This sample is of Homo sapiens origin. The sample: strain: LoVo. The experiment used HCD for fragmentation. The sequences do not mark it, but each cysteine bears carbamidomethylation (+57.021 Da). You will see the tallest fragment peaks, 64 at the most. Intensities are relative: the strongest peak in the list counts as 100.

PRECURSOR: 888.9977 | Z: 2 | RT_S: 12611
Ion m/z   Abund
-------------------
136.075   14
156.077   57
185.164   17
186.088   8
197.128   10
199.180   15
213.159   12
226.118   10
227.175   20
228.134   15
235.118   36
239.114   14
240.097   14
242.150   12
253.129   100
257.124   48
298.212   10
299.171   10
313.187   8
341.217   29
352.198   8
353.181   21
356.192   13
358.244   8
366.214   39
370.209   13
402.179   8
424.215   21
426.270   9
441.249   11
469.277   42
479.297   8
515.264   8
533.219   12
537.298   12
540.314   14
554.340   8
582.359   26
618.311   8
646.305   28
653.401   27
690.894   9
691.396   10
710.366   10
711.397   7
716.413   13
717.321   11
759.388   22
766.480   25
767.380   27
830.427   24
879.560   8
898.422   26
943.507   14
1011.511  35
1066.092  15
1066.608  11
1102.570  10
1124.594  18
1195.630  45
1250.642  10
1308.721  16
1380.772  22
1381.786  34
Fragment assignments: y1 156.077, y2 253.129, y3 366.214, y4 479.297, y6 710.366, y7 767.380, y8 898.422, y9 1011.511, y10 1124.594, y11 1195.630, y12 1308.721, b2 213.159, b3 341.217, b4 469.277, b5 582.359, b6 653.401, b7 766.480, b8 879.560, y2-H2O 235.118, a2 185.164, internal IL-CO 199.180, internal IL 227.175, internal VQ 228.134, internal QI 242.150, internal QQ 257.124, internal IAI 298.212, internal QIA 313.187, internal VQQ 356.192, internal QQI 370.209, internal GCAI 402.179, internal QIAI 426.270
Peptide call: IVQQIAILMGCAILPH
Assignment confidence: high
Modifications: only the fixed ones
Formula: C80H137N21O20S2
Calculated mass: 1775.9790 Da
Bond coverage: 13 of 15
Protein's organism: Homo sapiens
Measured neutral mass: 1775.981 Da
Residues whose order the peaks leave open: I1-V2, C11-A12